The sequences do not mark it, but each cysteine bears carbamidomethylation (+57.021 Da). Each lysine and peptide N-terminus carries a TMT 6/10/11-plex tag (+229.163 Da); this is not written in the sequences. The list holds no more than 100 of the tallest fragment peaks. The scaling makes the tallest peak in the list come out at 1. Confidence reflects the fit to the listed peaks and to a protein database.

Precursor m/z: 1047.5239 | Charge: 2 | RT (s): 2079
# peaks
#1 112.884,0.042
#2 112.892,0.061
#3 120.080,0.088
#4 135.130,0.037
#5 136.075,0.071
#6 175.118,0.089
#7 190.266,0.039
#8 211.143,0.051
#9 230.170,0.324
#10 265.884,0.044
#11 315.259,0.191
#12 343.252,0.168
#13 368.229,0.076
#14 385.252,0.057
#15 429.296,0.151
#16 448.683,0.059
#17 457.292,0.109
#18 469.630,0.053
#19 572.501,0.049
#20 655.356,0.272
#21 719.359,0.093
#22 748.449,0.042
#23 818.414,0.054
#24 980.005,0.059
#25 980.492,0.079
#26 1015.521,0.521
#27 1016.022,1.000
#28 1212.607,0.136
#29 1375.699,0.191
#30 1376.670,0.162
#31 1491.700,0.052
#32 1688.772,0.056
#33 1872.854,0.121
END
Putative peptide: LNM[Oxidation]DYPLFFCYPLR (prob. 90%)
Modifications: oxidation on M3; Calculated monoisotopic mass: 2093.0317 Da; Precursor mass error: +0.7 ppm; Matched intensity: 78%; Backbone bonds with an ion: 6 of 13; Protein match: Cadherin-17 (CDH17, A0A8V0YEJ3); Protein's organism: Gallus gallus
Fragment annotation: 175.118 y_1 | 385.252 y_3 | 1212.607 y_9 | 1375.699 y_10 | 343.252 b_1 | 457.292 b_2 | 719.359 b_4 | 368.229 y_3-NH3 | 655.356 b_4-CH4SO | 818.414 b_5-CH4SO | 315.259 a_1 | 429.296 a_2 | 1015.521 parent-CH4SO++ | 120.080 imm F | 136.075 imm Y | 230.170 cleaved tag | 1016.022 parent-CH4SO++ isotope

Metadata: The sample was obtained from Gallus gallus. Sample conditions: strain: specific-pathogen-free chicken; material: bursa of Fabricius; fraction: 8. The digest was prepared with trypsin. Spectra were recorded on Q Exactive Plus using HCD fragmentation.